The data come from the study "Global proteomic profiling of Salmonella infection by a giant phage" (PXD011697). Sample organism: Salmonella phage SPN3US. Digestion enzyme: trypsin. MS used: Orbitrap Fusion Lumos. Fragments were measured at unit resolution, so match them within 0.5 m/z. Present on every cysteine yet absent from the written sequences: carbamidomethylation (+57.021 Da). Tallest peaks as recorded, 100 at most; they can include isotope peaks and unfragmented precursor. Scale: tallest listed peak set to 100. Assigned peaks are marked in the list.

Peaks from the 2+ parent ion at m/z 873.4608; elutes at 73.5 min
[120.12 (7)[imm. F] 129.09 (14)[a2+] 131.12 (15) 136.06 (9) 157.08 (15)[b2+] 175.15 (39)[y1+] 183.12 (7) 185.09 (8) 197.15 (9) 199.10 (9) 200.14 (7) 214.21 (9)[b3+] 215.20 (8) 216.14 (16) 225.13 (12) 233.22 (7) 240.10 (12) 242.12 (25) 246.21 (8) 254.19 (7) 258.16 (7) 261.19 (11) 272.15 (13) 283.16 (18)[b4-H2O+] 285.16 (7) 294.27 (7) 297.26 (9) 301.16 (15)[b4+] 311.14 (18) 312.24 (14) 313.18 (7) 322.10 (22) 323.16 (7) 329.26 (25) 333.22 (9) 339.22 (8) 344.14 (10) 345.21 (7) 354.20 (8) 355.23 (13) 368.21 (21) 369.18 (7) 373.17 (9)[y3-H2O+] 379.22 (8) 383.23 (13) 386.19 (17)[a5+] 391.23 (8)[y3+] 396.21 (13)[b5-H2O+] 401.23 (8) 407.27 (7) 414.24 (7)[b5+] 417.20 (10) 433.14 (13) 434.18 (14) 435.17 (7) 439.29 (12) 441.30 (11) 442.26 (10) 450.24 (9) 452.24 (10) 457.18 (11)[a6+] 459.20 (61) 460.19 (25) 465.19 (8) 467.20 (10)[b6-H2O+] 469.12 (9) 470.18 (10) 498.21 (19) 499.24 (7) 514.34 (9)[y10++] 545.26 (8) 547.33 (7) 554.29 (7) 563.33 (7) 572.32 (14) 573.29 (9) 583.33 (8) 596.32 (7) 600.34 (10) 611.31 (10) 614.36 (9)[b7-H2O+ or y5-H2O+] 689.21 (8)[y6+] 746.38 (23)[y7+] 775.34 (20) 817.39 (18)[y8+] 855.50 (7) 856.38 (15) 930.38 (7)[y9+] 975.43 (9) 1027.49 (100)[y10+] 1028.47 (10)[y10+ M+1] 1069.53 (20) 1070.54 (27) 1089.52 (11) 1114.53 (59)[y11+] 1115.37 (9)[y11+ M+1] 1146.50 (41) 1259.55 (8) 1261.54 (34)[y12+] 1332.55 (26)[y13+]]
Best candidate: GVGSIAFSPLAGGQLTDR
Probability: 99%
Close rivals: none
Modified residues: none
Molecular formula: C76H124N22O25
Measured neutral mass: 1744.907 Da
Order not shown by the fragments: G1-V2, G13-L15, T16-D17